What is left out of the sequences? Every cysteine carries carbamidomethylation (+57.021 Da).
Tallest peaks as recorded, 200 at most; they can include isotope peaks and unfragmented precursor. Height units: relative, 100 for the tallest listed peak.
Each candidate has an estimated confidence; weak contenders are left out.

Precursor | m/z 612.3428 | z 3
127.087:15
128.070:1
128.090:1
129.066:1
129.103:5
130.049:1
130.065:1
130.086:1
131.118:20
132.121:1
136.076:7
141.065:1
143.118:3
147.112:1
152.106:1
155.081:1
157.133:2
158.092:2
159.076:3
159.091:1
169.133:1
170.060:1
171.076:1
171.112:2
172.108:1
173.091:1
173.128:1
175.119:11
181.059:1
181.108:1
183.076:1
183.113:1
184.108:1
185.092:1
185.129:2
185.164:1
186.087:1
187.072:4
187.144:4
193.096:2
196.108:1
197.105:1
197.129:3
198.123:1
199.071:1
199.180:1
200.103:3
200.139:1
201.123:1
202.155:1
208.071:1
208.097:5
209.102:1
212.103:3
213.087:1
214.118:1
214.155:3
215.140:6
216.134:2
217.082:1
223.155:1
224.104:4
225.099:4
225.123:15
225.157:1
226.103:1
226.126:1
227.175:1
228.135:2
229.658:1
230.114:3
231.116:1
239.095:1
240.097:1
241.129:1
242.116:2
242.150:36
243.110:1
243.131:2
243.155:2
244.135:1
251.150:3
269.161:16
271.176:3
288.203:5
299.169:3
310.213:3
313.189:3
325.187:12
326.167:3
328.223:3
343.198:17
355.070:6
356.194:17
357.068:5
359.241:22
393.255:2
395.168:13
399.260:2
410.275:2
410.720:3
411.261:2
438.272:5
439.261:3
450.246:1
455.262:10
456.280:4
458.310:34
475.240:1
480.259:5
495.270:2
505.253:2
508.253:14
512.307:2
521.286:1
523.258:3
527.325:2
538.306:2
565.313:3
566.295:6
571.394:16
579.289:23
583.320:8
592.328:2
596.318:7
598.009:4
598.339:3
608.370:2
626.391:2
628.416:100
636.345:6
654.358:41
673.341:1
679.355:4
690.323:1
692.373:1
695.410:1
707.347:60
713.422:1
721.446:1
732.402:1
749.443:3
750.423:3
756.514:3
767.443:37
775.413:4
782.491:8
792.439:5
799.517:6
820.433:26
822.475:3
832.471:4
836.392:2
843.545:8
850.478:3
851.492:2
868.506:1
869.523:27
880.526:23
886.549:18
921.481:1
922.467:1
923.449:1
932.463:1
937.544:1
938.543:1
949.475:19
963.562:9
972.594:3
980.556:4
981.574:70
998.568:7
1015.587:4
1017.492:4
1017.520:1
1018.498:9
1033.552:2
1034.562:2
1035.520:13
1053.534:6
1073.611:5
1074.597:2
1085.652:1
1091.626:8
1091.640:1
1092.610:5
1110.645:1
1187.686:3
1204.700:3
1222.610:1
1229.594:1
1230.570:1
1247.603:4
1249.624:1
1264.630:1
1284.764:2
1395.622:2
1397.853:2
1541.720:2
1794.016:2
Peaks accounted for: y1 = 175.119, y2 = 288.203, y3 = 359.241, y4 = 458.310, y4++ = 229.658, y5 = 571.394, y6 = 628.416, y7 = 799.517, y8 = 886.549, y9 = 1015.587, b2 = 187.072, b4 = 395.168, b5 = 508.253, b6 = 579.289, b7 = 707.347, b8 = 820.433, b8++ = 410.720, b9 = 949.475, b9++ = 475.240, b12 = 1264.630, y1-NH3 = 158.092, y2-NH3 = 271.176, y7-NH3 = 782.491, y8-NH3 = 869.523, y9-NH3 = 998.568, y16-H2O++ = 851.492, b3-H2O = 240.097, b7-NH3 = 690.323, b10-H2O = 1018.498, b12-NH3 = 1247.603, a2 = 159.076, a3 = 230.114, a5 = 480.259, a7 = 679.355, a8 = 792.439, a9 = 921.481, int. GL-CO = 143.118, int. LA-CO = 157.133, int. GL = 171.112, int. AQ-CO = 172.108, int. AH-CO = 181.108, int. LA = 185.129, int. ES-H2O = 199.071, int. AQ = 200.103, int. AH = 209.102, int. QL-CO = 214.155, int. LE-CO = 215.140, int. ES = 217.082, int. HL-CO = 223.155, int. LE-H2O = 225.123, int. QL = 242.150, int. LE = 243.131, int. HL = 251.150, int. LAQ = 313.189, int. HLAQ = 450.246, int. LE-H2O iso1 = 226.126, a3 iso1 = 231.116, int. QL iso1 = 243.155, int. LE iso1 = 244.135
Peptide: DAAHLAQLESK(carb)GLVALR
Probability: 0.90
Mods: carbamylation on K11
Chemical formula: C79H135N25O25
Calculated monoisotopic mass: 1834.0061 Da
Bond coverage: 14 of 16

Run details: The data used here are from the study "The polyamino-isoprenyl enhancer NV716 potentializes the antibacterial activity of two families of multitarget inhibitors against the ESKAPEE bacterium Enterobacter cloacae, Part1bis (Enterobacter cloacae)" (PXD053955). Taxonomy: Enterobacter cloacae. The sample: strain: ATCC 23355; material: cell lysate; extract: streptavidin enrichment of click-labelled proteins. Digestion protease: trypsin. Which instrument? Q Exactive Plus. Charge deconvolution was applied to those fragments whose charge was readable.